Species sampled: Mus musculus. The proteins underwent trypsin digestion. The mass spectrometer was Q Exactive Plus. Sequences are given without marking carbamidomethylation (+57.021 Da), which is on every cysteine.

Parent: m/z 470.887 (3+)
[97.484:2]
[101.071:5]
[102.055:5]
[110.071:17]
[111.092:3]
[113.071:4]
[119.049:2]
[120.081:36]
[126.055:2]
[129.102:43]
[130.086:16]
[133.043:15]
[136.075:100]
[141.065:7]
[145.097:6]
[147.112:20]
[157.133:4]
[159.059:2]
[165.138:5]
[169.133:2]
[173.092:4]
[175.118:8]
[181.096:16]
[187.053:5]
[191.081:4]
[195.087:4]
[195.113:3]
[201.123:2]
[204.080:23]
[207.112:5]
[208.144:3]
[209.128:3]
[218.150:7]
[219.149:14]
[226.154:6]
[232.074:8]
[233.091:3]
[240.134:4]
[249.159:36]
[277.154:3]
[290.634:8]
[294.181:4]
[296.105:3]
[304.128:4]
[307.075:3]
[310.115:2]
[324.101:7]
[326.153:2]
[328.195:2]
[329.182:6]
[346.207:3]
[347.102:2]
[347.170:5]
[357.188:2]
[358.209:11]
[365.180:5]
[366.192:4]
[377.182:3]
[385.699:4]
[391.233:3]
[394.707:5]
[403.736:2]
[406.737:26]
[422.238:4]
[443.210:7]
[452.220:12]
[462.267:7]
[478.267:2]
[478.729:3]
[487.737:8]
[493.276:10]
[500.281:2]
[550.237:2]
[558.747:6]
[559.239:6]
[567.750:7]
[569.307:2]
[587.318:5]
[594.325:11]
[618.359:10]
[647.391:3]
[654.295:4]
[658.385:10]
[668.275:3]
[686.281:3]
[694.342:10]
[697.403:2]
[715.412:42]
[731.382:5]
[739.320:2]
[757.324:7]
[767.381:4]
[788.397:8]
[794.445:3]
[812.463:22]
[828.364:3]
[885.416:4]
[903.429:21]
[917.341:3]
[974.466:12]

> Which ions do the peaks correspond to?
y1 +K at 147.112; y2 +A at 218.150; y3 +Q at 346.207; y4 +F at 493.276; y5 +T at 594.325; y6 +H at 731.382; y6++ at 366.192; y7 +G at 788.397; y7++ at 394.707; y8 +N(+0.98) at 903.429; y8++ at 452.220; y9 +A at 974.466; y9++ at 487.737; y10++ +C at 567.750; b2 +LY at 277.154; y1-H2O at 129.102; y1-NH3 at 130.086; y2-NH3 at 201.123; y3-H2O at 328.195; y3-NH3 at 329.182; y6-H2O++ at 357.188; y7-H2O++ at 385.699; y8-H2O at 885.416; y8-H2O++ at 443.210; y9-H2O++ at 478.729; y10-H2O++ at 558.747; y10-NH3++ at 559.239; a2 at 249.159; GH internal at 195.087; CA-CO internal at 204.080; CA internal at 232.074; YC-CO internal at 296.105; N(+0.98)GH internal at 310.115; YC internal at 324.101; CAN(+0.98) internal at 347.102; FQA internal at 347.170; TFQ internal at 377.182; immonium Q at 101.071; immonium H at 110.071; immonium F at 120.081; immonium C(cam) at 133.043; immonium Y at 136.075

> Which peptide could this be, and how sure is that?
LYCAN(+0.98)GHTFQAK
Certainty: 99%

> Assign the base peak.
The peak at m/z 136.075 is the ion immonium Y, which here means the immonium ion of tyrosine.

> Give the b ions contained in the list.
b2.

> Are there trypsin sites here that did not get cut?
Missed cleavages: none.

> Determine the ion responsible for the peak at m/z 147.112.
m/z 147.112, ion y1, the last residue (K), charge 1+.